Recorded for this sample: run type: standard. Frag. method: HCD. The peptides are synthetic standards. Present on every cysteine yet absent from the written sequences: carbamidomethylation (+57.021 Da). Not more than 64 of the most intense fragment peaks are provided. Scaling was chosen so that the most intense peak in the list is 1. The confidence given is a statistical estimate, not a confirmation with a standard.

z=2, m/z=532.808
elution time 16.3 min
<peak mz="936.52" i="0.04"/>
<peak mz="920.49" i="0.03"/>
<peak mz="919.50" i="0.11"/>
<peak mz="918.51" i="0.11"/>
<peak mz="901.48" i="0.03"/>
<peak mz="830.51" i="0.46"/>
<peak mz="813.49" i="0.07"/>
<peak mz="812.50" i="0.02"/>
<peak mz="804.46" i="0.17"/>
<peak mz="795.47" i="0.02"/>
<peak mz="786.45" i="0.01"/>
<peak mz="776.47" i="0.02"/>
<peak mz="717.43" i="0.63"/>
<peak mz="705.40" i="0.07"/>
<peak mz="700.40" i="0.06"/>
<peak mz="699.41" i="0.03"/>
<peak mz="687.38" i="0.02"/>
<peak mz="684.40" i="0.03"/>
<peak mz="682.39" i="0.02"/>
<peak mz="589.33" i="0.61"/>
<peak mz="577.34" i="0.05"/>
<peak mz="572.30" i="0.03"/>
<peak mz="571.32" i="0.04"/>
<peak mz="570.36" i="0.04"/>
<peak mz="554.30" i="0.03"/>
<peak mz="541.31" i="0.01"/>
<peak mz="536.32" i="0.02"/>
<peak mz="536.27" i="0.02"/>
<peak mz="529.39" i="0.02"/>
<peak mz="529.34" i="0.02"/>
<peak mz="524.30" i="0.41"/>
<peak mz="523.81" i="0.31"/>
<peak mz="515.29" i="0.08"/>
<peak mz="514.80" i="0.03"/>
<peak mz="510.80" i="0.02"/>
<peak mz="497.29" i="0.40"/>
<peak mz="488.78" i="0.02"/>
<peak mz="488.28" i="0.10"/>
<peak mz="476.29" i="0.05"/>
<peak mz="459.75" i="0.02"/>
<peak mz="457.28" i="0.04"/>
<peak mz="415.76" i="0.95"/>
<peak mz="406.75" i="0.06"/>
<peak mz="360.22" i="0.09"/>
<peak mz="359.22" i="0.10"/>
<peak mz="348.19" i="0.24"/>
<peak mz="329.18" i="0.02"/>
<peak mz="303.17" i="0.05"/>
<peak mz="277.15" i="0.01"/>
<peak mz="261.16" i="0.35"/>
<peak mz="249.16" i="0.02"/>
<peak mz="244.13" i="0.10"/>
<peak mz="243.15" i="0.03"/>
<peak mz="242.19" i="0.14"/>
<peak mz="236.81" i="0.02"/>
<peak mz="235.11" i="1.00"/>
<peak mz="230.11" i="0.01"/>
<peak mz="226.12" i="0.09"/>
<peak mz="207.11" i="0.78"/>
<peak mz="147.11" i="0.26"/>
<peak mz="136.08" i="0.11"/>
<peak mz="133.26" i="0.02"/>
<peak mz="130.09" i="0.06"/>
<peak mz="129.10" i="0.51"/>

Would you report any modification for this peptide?
None to report.

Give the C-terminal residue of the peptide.
K (lysine).

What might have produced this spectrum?
AYIKTQVNK
Certainty: high
Could also be: none in contention

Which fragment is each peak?
y1 at 147.11, y2 at 261.16, y3 at 360.22, y4 at 488.28, y5 at 589.33, y6 at 717.43, y6++ at 359.22, y7 at 830.51, y7++ at 415.76, y8++ at 497.29, b2 at 235.11, b3 at 348.19, b4 at 476.29, b5 at 577.34, b6 at 705.40, b7 at 804.46, b8 at 918.51, b8++ at 459.75, y1-H2O at 129.10, y1-NH3 at 130.09, y2-H2O at 243.15, y2-NH3 at 244.13, y5-H2O at 571.32, y5-NH3 at 572.30, y6-H2O at 699.41, y6-NH3 at 700.40, y7-H2O at 812.50, y7-NH3 at 813.49, y7-H2O++ at 406.75, y8-NH3++ at 488.78, b6-H2O at 687.38, b7-H2O at 786.45, b8-NH3 at 901.48, a2 at 207.11, prec-H2O++ at 523.81, prec-NH3++ at 524.30, internal TQ at 230.11, internal IK at 242.19, internal YI-CO at 249.16, internal YI at 277.15, internal TQV at 329.18, internal KTQV at 457.28, imm Y at 136.08

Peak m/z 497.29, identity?
The m/z 497.29 peak is y8++, meaning the last 8 residues (YIKTQVNK), charge 2+.

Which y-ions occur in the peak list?
y1, y2, y3, y4, y5, y6, y7 and y8.